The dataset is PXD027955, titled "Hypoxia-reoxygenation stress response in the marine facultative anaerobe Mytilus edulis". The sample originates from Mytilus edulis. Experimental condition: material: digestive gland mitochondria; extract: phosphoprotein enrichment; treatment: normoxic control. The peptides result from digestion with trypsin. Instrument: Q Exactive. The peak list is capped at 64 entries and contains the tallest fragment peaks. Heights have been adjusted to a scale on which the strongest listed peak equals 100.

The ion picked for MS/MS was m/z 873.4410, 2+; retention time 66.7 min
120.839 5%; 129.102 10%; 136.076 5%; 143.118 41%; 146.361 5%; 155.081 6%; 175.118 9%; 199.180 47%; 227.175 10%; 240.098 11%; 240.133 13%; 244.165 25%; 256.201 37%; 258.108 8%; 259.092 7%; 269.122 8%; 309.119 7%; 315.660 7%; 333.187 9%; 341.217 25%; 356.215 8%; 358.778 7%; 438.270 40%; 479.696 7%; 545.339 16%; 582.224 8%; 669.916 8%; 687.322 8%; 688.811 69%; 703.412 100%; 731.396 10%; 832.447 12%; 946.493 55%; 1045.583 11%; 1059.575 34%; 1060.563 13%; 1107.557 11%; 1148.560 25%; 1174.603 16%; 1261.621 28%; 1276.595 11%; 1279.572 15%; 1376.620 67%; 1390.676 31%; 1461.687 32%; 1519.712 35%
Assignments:
ion	m/z
y1 +R	175.118
y4 +IKE	545.339
y6 +AD	731.396
y7 +T	832.447
y8 +N	946.493
y9 +I	1059.575
y10 +D	1174.603
y11 +S	1261.621
y12 +E	1390.676
y13 +E	1519.712
b2 +LI	227.175
b3 +E	356.215
b6 +ESD	687.322
a2	199.180
Possible identities: {"LIEESDINTADIKER": "probable"}
Modified residues: none
Elemental formula: C73H124N20O29
Calculated monoisotopic mass: 1744.8843 Da
Precursor error: -9.7 ppm
Explained intensity: 33%
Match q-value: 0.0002
Protein match: SPTA (MEDL_68691, A0A8S3VPY6)
Species: Mytilus edulis
Neutral mass: 1744.867 Da